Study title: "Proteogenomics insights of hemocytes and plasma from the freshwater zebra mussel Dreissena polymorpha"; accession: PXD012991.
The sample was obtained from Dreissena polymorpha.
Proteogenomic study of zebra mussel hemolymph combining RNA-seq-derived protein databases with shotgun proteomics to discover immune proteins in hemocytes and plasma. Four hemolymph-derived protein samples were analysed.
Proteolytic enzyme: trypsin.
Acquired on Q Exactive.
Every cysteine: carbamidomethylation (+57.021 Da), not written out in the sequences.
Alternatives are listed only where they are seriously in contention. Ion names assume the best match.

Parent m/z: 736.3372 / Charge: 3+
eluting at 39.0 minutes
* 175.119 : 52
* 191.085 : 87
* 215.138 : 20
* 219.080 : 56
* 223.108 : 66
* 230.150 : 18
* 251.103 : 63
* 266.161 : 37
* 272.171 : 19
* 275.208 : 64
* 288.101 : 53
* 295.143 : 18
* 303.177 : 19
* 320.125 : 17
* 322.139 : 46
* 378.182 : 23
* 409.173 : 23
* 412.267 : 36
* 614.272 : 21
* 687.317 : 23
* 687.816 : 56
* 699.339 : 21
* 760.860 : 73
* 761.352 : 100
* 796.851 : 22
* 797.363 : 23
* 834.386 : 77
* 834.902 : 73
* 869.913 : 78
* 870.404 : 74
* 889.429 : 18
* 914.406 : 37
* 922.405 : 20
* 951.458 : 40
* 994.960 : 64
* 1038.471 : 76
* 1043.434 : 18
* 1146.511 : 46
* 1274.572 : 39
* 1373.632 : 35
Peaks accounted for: 275.208 -> y2 +KK, 412.267 -> y3 +H, 1146.511 -> y8, 1274.572 -> y9 +Q, 1373.632 -> y10 +V, 687.317 -> y10^2, 760.860 -> y11^2 +F, 834.386 -> y12^2 +F, 869.913 -> y13^2 +A, 951.458 -> y14^2 +Y, 994.960 -> y15^2 +S, 1038.471 -> y16^2 +S, 219.080 -> b2 +MS, 288.101 -> b3-H2O, 191.085 -> a2, 223.108 -> internal-SY-CO, 251.103 -> internal-SY, 266.161 -> internal-HK, 295.143 -> internal-FF, 322.139 -> internal-SYA, 409.173 -> internal-SSYA
Top candidate: MSSYAFFVQCCREEHKK - probable, 90%
Elemental formula: C95H143N27O28S3 | Calculated monoisotopic mass: 2205.9758 Da | Matched intensity: 63% | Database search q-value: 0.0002 | Precursor neutral mass: 2205.990 Da | Residues whose order the peaks leave open: C10-E14